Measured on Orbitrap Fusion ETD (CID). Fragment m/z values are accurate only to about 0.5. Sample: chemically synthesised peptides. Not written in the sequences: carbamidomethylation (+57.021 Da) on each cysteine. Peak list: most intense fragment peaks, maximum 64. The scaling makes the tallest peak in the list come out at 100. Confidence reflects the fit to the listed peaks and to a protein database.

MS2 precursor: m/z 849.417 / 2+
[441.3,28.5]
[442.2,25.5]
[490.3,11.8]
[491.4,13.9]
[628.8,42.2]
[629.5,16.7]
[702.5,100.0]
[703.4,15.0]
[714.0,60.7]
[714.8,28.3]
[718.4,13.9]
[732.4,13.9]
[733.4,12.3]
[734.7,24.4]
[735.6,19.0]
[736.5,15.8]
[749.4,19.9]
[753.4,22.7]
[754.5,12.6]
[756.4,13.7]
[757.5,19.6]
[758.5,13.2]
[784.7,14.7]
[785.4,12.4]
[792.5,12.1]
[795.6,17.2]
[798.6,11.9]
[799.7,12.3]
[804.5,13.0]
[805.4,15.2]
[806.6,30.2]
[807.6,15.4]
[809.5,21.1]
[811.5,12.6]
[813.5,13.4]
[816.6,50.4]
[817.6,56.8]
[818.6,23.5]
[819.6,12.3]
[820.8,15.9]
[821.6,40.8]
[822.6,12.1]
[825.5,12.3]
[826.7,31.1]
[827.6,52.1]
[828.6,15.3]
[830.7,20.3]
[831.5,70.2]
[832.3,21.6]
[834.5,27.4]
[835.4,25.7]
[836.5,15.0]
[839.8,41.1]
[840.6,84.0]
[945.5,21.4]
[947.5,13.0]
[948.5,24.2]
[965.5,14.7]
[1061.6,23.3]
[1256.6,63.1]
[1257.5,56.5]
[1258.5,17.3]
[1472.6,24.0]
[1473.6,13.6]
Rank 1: no confident match
Precursor neutral mass: 1696.819 Da